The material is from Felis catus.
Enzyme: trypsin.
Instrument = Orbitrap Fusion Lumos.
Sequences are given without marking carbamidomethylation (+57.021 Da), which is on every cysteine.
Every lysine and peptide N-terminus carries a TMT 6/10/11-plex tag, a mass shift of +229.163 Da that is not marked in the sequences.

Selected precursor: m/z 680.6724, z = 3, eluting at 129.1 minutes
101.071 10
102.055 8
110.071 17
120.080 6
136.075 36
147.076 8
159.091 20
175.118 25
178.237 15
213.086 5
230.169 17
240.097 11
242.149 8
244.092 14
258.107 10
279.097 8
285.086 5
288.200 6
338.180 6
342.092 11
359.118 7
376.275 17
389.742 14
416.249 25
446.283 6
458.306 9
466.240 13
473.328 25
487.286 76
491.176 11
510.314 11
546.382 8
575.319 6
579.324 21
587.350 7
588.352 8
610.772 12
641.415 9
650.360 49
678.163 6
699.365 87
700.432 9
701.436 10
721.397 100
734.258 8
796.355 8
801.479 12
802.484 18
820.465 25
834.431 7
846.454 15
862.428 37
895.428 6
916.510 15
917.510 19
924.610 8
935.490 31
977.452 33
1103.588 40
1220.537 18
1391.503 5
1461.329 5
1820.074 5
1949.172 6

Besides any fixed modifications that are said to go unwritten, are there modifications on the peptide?
The answer is no.

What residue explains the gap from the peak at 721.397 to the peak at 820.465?
The residue mass of valine (V) is 99.068, which matches the gap of 99.068.

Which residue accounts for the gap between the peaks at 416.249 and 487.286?
The peaks are 71.037 apart, matching alanine (A) with residue mass 71.037.

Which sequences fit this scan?
1) WAPDYDQDVAALQYR, probability 99%

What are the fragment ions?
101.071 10 immonium Q
102.055 8 unassigned
110.071 17 unassigned
120.080 6 unassigned
136.075 36 immonium Y
147.076 8 unassigned
159.091 20 immonium W
175.118 25 y1
178.237 15 unassigned
213.086 5 PD internal
230.169 17 cleaved tag
240.097 11 unassigned
242.149 8 LQ internal
244.092 14 DQ internal
258.107 10 unassigned
279.097 8 DY internal
285.086 5 unassigned
288.200 6 unassigned
338.180 6 y2
342.092 11 unassigned
359.118 7 DQD internal
376.275 17 unassigned
389.742 14 unassigned
416.249 25 b1
446.283 6 unassigned
458.306 9 unassigned
466.240 13 y3
473.328 25 unassigned
487.286 76 b2
491.176 11 PDYD internal
510.314 11 unassigned
546.382 8 unassigned
575.319 6 unassigned
579.324 21 y4
587.350 7 unassigned
588.352 8 unassigned
610.772 12 unassigned
641.415 9 unassigned
650.360 49 y5
678.163 6 unassigned
699.365 87 b4
700.432 9 unassigned
701.436 10 unassigned
721.397 100 y6
734.258 8 PDYDQD internal
796.355 8 unassigned
801.479 12 unassigned
802.484 18 unassigned
820.465 25 y7
834.431 7 a5
846.454 15 unassigned
862.428 37 b5
895.428 6 unassigned
916.510 15 unassigned
917.510 19 unassigned
924.610 8 unassigned
935.490 31 y8
977.452 33 b6
1103.588 40 unassigned
1220.537 18 b8
1391.503 5 unassigned
1461.329 5 unassigned
1820.074 5 unassigned
1949.172 6 unassigned